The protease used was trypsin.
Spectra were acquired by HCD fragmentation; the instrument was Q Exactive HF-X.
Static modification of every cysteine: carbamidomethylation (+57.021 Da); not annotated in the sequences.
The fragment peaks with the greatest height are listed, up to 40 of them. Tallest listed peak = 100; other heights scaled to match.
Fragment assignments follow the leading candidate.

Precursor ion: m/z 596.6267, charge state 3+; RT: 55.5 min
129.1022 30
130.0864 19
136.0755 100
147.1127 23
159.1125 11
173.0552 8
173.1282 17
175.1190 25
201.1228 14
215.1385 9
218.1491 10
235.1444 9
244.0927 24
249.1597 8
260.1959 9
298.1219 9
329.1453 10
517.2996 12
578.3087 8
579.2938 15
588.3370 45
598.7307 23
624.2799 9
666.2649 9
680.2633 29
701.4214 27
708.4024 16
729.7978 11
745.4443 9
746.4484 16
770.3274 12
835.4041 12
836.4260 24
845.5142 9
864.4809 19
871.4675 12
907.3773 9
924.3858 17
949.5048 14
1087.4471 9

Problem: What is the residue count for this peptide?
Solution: Length: 15 residues.

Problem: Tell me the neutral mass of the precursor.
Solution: By the relation M = (m/z − 1.00728) × 3, M is 1786.858 Da.

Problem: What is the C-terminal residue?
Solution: K = lysine.

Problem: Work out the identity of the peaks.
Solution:
ion	m/z
y1	147.1127
y2	260.1959
y4	517.2996
y5	588.3370
y6	701.4214
y7	864.4809
b5	624.2799
b8	924.3858
b9	1087.4471
y1-H2O	129.1022
y1-NH3	130.0864
DG internal	173.0552
AEQ internal	329.1453
immonium Y	136.0755

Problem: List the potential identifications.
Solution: KSNYMDGQYLAEQIK (99%)

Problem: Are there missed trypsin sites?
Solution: 1 skipped, after K1.